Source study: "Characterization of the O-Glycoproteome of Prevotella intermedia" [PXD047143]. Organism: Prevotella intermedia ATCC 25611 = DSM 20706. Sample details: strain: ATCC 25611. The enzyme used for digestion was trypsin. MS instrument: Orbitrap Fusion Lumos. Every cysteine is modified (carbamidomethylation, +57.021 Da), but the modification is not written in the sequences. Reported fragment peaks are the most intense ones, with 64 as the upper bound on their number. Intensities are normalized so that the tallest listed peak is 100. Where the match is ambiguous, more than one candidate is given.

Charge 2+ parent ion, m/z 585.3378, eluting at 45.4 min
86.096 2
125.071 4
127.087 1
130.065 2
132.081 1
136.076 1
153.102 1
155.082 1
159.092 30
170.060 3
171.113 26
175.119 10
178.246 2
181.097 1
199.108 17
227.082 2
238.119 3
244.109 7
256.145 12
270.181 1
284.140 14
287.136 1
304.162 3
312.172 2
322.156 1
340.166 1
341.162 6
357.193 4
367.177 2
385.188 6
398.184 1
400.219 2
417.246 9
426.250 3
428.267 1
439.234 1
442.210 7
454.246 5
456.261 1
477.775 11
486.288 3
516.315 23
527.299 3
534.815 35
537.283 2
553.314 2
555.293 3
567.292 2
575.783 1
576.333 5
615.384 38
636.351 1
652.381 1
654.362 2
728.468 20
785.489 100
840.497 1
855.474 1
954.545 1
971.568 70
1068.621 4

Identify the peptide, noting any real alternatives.
TPWGLVVLER [99%]

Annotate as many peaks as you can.
785.489 → y_7+
971.568 → y_8+
615.384 → y_5+
534.815 → y_9++
159.092 → Imm-W
171.113 → a_2+
516.315 → y_4+
728.468 → y_6+
199.108 → b_2+
284.140 → internal PW
256.145 → internal PW-CO
477.775 → y_8-NH3++
175.119 → y_1+
417.246 → y_3+
244.109 → internal WG
442.210 → b_4+
385.188 → b_3+
341.162 → internal PWG
454.246 → internal PWGL
576.333 → precursor-H2O++
357.193 → a_3+
1068.621 → y_9+
527.299 → a_5+
304.162 → y_2+
486.288 → y_8++
555.293 → b_5+
367.177 → b_3-H2O+
553.314 → internal PWGLV
400.219 → y_3-NH3+
86.096 → Imm-L/I
654.362 → b_6+
537.283 → b_5-H2O+
954.545 → y_8-NH3+
270.181 → internal GLV
287.136 → y_2-NH3+
652.381 → internal PWGLVV
181.097 → b_2-H2O+
636.351 → b_6-H2O+
456.261 → internal WGLV